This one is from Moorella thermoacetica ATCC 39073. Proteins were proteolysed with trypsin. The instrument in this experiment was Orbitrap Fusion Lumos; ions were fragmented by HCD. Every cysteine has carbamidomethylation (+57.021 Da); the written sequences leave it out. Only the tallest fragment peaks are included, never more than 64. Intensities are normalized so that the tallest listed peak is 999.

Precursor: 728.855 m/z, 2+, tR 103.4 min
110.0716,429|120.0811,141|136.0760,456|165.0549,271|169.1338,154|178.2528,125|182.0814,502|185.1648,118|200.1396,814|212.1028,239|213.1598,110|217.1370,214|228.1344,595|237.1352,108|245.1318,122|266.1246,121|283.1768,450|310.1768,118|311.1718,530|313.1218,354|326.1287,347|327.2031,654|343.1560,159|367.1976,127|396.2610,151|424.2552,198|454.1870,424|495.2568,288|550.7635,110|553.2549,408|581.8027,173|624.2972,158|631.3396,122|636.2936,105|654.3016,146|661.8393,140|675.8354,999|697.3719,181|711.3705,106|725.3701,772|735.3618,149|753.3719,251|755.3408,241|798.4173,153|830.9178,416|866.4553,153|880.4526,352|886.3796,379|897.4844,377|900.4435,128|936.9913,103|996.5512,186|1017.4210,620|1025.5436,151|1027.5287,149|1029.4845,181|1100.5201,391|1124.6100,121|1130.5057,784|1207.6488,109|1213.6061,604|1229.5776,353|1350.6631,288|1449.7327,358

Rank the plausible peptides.
NLVIMMMEGAGYK - near certain, 99%

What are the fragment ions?
200.14 a2, 1130.51 y10, 327.20 b3, 1017.42 y9, 228.13 b2, 136.08 Imm-Y, 886.38 y8, 1229.58 y11, 495.26 y5, 755.34 y7, 624.30 y6, 367.20 y3, 310.18 y2